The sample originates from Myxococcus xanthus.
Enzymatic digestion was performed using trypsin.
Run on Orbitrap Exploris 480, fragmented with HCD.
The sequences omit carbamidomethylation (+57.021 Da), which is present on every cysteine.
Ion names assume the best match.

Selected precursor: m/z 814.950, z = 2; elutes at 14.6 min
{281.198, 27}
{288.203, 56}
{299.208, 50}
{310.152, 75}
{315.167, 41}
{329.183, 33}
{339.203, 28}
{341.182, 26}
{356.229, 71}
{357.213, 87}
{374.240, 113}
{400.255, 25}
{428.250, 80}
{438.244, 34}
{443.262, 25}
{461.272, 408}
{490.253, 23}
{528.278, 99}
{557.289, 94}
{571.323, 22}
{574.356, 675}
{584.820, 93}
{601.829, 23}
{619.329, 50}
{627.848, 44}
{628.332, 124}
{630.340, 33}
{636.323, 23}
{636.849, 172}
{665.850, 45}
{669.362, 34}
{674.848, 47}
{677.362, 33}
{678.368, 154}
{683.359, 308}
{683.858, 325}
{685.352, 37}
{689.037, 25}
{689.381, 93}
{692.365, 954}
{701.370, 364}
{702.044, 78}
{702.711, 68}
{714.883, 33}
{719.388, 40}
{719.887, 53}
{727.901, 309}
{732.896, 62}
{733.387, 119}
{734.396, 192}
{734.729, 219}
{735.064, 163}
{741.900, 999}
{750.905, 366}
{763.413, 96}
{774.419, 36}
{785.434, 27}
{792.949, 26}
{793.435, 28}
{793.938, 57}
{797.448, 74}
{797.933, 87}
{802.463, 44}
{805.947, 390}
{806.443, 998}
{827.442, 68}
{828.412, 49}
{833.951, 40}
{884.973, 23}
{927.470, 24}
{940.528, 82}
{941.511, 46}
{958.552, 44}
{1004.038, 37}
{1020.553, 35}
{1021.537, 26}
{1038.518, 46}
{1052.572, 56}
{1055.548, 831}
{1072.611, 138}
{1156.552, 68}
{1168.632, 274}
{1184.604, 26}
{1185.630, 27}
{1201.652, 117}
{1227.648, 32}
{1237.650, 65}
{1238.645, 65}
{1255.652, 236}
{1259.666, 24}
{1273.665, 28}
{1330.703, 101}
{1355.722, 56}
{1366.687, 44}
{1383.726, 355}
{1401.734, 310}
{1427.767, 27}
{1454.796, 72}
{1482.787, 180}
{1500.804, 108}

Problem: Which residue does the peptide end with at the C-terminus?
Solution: Lysine, K.

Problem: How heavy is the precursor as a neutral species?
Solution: The m/z less the proton mass (1.00728), all multiplied by 2, is 1627.885 Da.

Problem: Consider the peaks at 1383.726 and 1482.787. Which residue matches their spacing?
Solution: The two peaks differ by 99.061; this matches valine (V), residue mass 99.068.

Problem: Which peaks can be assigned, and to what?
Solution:
* 374.24 = y3 +QVK
* 461.27 = y4 +S
* 574.36 = y5 +I
* 689.38 = y6 +D
* 802.46 = y7 +L
* 1072.61 = y9 +NR
* 1201.65 = y10 +E
* 1330.70 = y11 +E
* 665.85 = y11(2+)
* 1401.73 = y12 +A
* 701.37 = y12(2+)
* 1500.80 = y13 +V
* 750.91 = y13(2+)
* 299.21 = b3 +KVA
* 428.25 = b4 +E
* 557.29 = b5 +E
* 827.44 = b7 +NR
* 940.53 = b8 +L
* 1055.55 = b9 +D
* 528.28 = b9(2+)
* 1168.63 = b10 +I
* 584.82 = b10(2+)
* 628.33 = b11(2+) +S
* 1383.73 = b12 +Q
* 692.37 = b12(2+)
* 1482.79 = b13 +V
* 741.90 = b13(2+)
* 356.23 = y3-18
* 357.21 = y3-17
* 443.26 = y4-18
* 785.43 = y7-17
* 281.20 = b3-18
* 1038.52 = b9-17
* 1237.65 = b11-18
* 1238.65 = b11-17
* 619.33 = b11-18(2+)
* 1366.69 = b12-17
* 683.36 = b12-18(2+)
* 683.86 = b12-17(2+)
* 732.90 = b13-18(2+)
* 733.39 = b13-17(2+)
* 400.26 = a4
* 1355.72 = a12
* 1454.80 = a13
* 805.95 = prec-18(2+)
* 806.44 = prec-17(2+)
* 315.17 = int. SQV
* 329.18 = int. ISQ

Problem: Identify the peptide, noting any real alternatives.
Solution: KVAEENRLDISQVK [0.99]

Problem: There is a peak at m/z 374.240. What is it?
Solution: m/z 374.240 is assigned as y3, that is, the last 3 residues (QVK), charge 1+.

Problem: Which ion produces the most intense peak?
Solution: The annotation at m/z 741.900 is b13(2+), which stands for the first 13 residues (KVAEENRLDISQV), charge 2+.